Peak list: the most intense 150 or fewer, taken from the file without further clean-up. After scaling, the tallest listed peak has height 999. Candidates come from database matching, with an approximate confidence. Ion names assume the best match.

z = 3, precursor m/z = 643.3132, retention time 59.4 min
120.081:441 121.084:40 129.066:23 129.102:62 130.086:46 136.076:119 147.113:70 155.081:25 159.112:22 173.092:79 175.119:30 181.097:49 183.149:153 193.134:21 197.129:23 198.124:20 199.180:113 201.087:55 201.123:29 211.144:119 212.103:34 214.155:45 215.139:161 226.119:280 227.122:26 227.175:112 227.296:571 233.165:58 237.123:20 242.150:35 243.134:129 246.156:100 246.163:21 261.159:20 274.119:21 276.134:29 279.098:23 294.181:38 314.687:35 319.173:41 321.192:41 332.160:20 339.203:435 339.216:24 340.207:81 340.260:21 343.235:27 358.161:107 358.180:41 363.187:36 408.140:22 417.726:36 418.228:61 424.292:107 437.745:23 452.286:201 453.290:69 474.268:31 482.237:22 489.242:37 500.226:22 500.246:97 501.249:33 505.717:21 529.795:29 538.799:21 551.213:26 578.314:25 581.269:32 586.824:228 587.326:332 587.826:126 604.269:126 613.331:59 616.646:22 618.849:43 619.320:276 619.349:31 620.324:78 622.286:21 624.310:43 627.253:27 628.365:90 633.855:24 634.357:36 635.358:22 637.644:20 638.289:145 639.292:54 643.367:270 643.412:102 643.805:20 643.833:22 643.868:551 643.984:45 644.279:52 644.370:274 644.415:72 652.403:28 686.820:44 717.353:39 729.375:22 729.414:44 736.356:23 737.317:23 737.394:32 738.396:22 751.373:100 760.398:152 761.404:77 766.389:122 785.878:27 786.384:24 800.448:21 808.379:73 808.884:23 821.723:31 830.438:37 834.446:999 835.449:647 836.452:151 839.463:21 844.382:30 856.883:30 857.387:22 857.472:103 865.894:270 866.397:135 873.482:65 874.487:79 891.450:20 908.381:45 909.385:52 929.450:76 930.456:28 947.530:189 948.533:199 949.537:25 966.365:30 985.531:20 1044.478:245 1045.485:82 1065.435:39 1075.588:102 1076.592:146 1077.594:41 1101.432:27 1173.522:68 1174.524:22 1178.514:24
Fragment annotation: imm. F (120.081) | imm. F isotope (121.084) | y1-H2O+ (129.102) | y1-NH3+ (130.086) | imm. Y (136.076) | y1+ (147.113) | y3-H2O++ (173.092) | b2-CH4SO+ (181.097) | b3-CH4SO+ (294.181) | b3+ (358.180) | y3+ (363.187) | y4-H2O+ (482.237) | y4+ (500.246) | y4+ isotope (501.249) | y5+ (613.331) | b5+ (622.286) | p-NH3+++ (637.644) | b6+ (737.317) | y6+ (760.398) | y6+ isotope (761.404) | y13++ (785.878) | y13++ isotope (786.384) | b8-CH4SO+ (844.382) | y7+ (873.482) | b8+ (908.381) | b8+ isotope (909.385)
Top candidate: M[Oxidation]PITYDNGFLFIHTDK [favoured, 80%] or MP[Oxidation]ITYDNGFLFIHTDK [outside chance, 10%]
From protein: Complement C5 (C5, P01031) | Location: 117-132 | Precursor neutral mass: 1926.918 Da

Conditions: The sample comes from Homo sapiens. The proteins were cleaved with trypsin. Instrument used: Orbitrap Exploris 480. Fragmentation used: HCD.